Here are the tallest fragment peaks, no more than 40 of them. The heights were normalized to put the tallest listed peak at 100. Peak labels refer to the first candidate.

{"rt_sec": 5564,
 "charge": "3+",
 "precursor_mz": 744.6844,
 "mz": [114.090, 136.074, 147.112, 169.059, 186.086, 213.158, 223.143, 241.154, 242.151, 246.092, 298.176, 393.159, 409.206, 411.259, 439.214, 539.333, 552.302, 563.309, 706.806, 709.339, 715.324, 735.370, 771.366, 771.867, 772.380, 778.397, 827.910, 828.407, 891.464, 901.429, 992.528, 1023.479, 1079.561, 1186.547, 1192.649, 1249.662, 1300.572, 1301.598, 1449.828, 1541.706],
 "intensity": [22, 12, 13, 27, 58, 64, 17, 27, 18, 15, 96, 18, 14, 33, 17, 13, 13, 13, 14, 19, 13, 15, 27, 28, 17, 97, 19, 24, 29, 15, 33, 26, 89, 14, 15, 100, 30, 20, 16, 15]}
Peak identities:
mz,ion
147.112,y1 +K
409.206,y3 +FD
709.339,y6 +GKD
1023.479,y9 +DQA
1186.547,y10 +Y
1300.572,y11 +N
1541.706,y13 +LQ
771.366,y13²⁺
827.910,y14²⁺ +I
901.429,y15²⁺ +F
186.086,b2 +GQ
169.059,b2-NH3
393.159,internal MNF
136.074,immonium Y
771.867,y13²⁺ M+1
828.407,y14²⁺ M+1
Rank 1: GQMNFILQNYDQAGKDFDK
Probability: 99%
Modifications: none | Mass error: -0.2 ppm | Share of listed intensity explained: 31% | Backbone bonds with an ion: 10 of 18 | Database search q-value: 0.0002 | Order not shown by the fragments: G1-Q2, M3-N4, L7-Q8, D11-A13, G14-D16, F17-D18

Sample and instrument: Peptides were generated by digestion with trypsin. Ions fragmented via HCD.